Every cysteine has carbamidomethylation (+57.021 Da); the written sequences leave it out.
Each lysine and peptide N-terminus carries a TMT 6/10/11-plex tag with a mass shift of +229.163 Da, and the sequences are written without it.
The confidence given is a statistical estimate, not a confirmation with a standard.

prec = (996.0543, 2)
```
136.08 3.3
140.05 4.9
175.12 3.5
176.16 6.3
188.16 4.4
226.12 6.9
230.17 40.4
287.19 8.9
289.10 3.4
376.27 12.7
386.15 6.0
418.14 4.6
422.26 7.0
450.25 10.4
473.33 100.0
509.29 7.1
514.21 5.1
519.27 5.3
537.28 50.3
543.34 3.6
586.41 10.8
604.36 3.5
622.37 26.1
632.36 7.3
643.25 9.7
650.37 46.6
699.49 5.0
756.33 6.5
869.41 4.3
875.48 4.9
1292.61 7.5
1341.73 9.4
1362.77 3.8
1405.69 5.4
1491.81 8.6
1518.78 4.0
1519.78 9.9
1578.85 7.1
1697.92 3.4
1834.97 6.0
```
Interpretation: GYSIPQCQELLPK, probability 99%
Share of listed intensity explained: 86%; Bonds covered: 9 of 12; Protein match: Citrate synthase (NEMVEDRAFT_v1g82156, A7RI62); Position in protein: 64-76; Taxon: Nematostella vectensis
Peaks accounted for: 376.27 = y1, 473.33 = y2, 586.41 = y3, 699.49 = y4, 1341.73 = y9, 287.19 = b1, 450.25 = b2, 537.28 = b3, 650.37 = b4, 875.48 = b6, 1292.61 = b9, 1405.69 = b10, 1518.78 = b11, 519.27 = b3-18, 632.36 = b4-18, 422.26 = a2, 509.29 = a3, 622.37 = a4, 226.12 = internal PQ, 289.10 = internal QC, 386.15 = internal PQC, 418.14 = internal CQE, 514.21 = internal PQCQ, 643.25 = internal PQCQE, 756.33 = internal PQCQEL, 136.08 = imm. Y, 230.17 = tag ion

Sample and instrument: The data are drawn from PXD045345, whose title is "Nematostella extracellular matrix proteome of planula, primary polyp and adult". The biological material was derived from Nematostella vectensis. Sample details: material: decellularized mesoglea (extracellular matrix). Proteolytic enzyme: trypsin. The instrument in this experiment was Q Exactive.